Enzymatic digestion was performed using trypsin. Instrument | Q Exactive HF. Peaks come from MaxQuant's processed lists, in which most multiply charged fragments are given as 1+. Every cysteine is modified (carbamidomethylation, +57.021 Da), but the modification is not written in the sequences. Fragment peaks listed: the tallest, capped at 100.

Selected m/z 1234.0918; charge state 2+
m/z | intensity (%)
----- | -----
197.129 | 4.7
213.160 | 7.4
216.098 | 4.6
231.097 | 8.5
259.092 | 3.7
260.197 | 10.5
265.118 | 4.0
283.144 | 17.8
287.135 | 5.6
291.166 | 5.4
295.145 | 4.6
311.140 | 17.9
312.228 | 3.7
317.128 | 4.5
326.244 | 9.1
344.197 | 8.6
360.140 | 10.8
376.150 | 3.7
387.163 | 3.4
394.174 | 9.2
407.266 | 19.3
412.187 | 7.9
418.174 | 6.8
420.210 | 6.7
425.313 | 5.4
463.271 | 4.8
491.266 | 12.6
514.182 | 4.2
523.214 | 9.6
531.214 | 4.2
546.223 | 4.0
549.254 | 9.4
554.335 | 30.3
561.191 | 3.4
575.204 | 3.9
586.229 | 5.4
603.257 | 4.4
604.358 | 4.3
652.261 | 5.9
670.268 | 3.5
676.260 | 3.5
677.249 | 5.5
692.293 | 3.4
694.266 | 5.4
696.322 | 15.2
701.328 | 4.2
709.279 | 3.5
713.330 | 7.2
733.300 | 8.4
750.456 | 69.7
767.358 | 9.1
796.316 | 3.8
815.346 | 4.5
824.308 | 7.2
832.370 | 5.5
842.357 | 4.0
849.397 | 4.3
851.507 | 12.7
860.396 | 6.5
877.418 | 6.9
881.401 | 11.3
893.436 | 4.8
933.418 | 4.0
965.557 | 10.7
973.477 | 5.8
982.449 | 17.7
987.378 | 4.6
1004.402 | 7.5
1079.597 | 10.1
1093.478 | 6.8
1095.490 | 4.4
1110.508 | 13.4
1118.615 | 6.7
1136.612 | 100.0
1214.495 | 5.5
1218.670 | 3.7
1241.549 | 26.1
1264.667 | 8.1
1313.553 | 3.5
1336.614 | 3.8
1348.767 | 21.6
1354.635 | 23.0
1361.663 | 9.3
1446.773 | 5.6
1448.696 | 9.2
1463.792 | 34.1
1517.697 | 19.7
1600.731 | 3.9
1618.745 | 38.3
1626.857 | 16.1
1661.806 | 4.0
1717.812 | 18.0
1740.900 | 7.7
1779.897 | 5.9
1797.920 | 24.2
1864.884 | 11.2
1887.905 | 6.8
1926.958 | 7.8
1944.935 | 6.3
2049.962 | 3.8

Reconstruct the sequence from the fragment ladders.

The precursor ion at m/z 1234.0918 carries charge 2+, so its neutral mass is 2466.169 Da.

Starting from water plus a proton (19.018), the y series reads from the C-terminus:
y2 260.197: +241.179 = a mass that would fit K + L/I
y3 407.266: +147.069 = F
y4 554.335: +147.069 = F
y6 750.456: +196.121 = a mass that would fit P + V
y7 851.507: +101.051 = T
y8 965.557: +114.050 = N
y9 1079.597: +114.040 = N
y10 1136.612: +57.015 = G
y12 1348.767: +212.155 = a mass that would fit L/I + V
y13 1463.792: +115.025 = D
y14 1626.857: +163.065 = Y
y15 1740.900: +114.043 = N
y16 1797.920: +57.020 = G
y17 1926.958: +129.038 = E
Step from the final y ion to the whole peptide (MH+): 540.22 = residues left unassigned

The b ladder begins at 1.007 (a proton) and is read from the N-terminus:
b2 311.140: +310.133 = a mass that would fit F + Y
b3 412.187: +101.047 = T
b5 670.268: +258.081 = maybe E + E
b(n) 1004.402: +334.134 = residues left unassigned

From b 412.187, y 1926.958 and the neutral mass: 129.04 = E

Putting the steps together: [310.133 Da]TEEGNYD[212.155 Da]GNNT[196.121 Da]FF[241.179 Da]. This is not a full sequence.

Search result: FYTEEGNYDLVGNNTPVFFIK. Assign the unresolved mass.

310.133 Da is FY, whose residues add up to 310.132.
212.155 Da is LV, whose residues add up to 212.152.
196.121 Da is PV, whose residues add up to 196.121.
241.179 Da is IK, whose residues add up to 241.179.
Its calculated mass is 2466.174 Da, and the precursor gives 2466.169.

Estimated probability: 0.99
Assignments: 260.197 is y2 +IK, 407.266 is y3 +F, 554.335 is y4 +F, 750.456 is y6 +PV, 851.507 is y7 +T, 965.557 is y8 +N, 1079.597 is y9 +N, 1136.612 is y10 +G, 1348.767 is y12 +LV, 1463.792 is y13 +D, 1626.857 is y14 +Y, 1740.900 is y15 +N, 1797.920 is y16 +G, 1926.958 is y17 +E, 311.140 is b2 +FY, 412.187 is b3 +T, 670.268 is b5 +EE, 1004.402 is b8 +GNY, 1446.773 is y13-17, 1779.897 is y16-18, 394.174 is b3-18, 652.261 is b5-18, 709.279 is b6-18, 824.308 is b7-17, 987.378 is b8-17, 1214.495 is b10-18, 283.144 is a2, 197.129 is PV internal, 213.160 is LV internal, 216.098 is NT internal, 231.097 is TE internal, 259.092 is EE internal, 265.118 is YT internal, 295.145 is FF internal, 344.197 is PVF internal, 360.140 is TEE internal, 387.163 is GNNT internal, 491.266 is PVFF internal